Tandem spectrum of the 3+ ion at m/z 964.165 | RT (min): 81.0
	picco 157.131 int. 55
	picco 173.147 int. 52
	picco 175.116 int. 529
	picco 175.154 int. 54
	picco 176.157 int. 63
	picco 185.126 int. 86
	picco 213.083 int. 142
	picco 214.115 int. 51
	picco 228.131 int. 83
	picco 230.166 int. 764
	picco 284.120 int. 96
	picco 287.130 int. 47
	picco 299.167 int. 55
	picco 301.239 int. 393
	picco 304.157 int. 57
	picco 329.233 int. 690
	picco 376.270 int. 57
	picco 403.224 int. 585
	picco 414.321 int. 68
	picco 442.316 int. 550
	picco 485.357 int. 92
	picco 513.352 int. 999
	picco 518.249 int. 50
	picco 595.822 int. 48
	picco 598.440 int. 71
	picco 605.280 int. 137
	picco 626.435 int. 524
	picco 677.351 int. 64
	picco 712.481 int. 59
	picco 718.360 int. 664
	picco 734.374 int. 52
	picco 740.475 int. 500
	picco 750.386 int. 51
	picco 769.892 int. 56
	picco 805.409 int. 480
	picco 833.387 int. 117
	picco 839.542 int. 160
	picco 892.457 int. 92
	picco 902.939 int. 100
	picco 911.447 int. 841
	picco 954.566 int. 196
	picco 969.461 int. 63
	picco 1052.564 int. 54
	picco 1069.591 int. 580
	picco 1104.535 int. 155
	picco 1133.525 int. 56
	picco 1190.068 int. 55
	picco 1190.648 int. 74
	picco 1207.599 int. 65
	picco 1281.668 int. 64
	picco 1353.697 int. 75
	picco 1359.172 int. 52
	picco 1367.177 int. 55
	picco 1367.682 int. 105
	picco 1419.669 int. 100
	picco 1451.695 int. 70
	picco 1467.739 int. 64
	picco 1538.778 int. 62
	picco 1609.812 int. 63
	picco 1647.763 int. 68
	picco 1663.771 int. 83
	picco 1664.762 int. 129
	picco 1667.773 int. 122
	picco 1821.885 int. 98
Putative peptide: [+229.1629]-VIAINVDDPDAANYK[+229.1629]DISDVER (almost certain)
PTMs: a TMT 6/10/11-plex tag on the N-terminus and a TMT 6/10/11-plex tag on K15 | Molecular formula: C120[13C]8H206N30[15N]2O43 | Explained intensity: 88% | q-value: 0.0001 | Residues the ladder does not order: P9-D10
Ions assigned:
b3+: 513.352
y14++: 911.447
cleaved tag: 230.166
b1+: 329.233
y6+: 718.360
y3+: 403.224
b8+: 1069.591
b2+: 442.316
y1+: 175.116
b4+: 626.435
b5+: 740.475
y12++: 805.409
a1+: 301.239
b7+: 954.566
b6+: 839.542
int(DP): 213.083
y5+: 605.280
y7+: 833.387
y14-NH3++: 902.939
y14+: 1821.885
int(PDA): 284.120
a3+: 485.357
int(IA): 185.126
int(IN): 228.131
y9+: 1353.697
y8+: 1190.648
a4+: 598.440
a2+: 414.321
y9++: 677.351
b10+: 1281.668
y10+: 1467.739
y12+: 1609.812
y11+: 1538.778
a5+: 712.481
y2+: 304.157
y11++: 769.892
int(IA-CO): 157.131
int(AIN): 299.167
b8-NH3+: 1052.564
y10++: 734.374
int(NYK[+229.1629]D): 750.386
int(NV): 214.115
y4+: 518.249
y8++: 595.822
y2-NH3+: 287.130

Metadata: Species sampled: Mus musculus. Experimental condition: run type: fraction series; material: striatum; mixed conditions: vehicle + L-dopa and sitagliptin + L-dopa; fraction: fraction 01. Digest: trypsin. Mass spectrometer Orbitrap Exploris 240, fragmentation HCD.